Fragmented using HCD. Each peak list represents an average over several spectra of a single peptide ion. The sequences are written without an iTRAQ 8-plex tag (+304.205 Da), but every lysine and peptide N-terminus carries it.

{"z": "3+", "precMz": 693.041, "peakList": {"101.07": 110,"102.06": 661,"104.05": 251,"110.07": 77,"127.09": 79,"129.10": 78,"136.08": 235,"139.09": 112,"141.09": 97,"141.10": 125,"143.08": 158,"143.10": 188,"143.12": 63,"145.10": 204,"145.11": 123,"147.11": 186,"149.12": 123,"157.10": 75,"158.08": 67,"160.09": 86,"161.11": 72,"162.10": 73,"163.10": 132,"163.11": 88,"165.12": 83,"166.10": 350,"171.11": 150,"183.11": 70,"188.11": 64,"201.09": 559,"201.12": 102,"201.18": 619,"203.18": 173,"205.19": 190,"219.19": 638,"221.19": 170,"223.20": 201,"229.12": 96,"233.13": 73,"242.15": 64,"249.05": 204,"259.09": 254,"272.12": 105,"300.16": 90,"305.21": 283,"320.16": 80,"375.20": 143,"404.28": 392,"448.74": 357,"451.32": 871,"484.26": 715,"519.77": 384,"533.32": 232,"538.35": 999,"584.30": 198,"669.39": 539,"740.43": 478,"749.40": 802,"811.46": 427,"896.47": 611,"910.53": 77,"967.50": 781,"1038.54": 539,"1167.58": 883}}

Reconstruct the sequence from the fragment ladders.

For the precursor at m/z 693.041 in charge state 3+, the neutral mass is 2076.101 Da.

y-ion ladder, read starting at the C-terminus, from H2O plus a proton (19.018):
y1 451.32: +432.30 = K(+304.21)
y2 538.35: +87.03 = S
y3 669.39: +131.04 = M
y4 740.43: +71.04 = A
y5 811.46: +71.03 = A
y6 910.53: +99.07 = V
The gap from the last y ion to the whole peptide (MH+) is 1166.58, which corresponds to an open gap

b ladder from the N-terminus, baseline proton = 1.007:
b1 404.28: +403.27 = V with the terminal +304.21
b2 533.32: +129.04 = E
b4 749.40: +216.08 = a mass that would fit C + L/I, or D + T, or E + S
b5 896.47: +147.07 = F
b6 967.50: +71.03 = A
b7 1038.54: +71.04 = A
b8 1167.58: +129.04 = E

Reading, N- to C-terminus: VE[gap 216.08]FAAEVAAMSK (unresolved stretches are given as masses).

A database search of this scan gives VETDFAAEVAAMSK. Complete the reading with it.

TD weighs 216.075, for the gap of 216.08.
Total: 2076.102 Da calculated, 2076.101 Da from the precursor.

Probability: 0.99
Annotation:
ion	m/z
y2	538.35
b8	1167.58
y1	451.32
b4	749.40
b6	967.50
Imm-E	102.06
b5	896.47
int. AE	201.09
b7	1038.54
y3	669.39
y4	740.43
y5	811.46
b1	404.28
whole tag	305.21
Imm-M	104.05
b2	533.32
int. AA	143.08
int. VA	171.11
int. AAE	272.12
int. EV-CO	201.12
int. EV	229.12
int. AEV	300.16
y6	910.53
int. VAA	242.15
int. VA-CO	143.12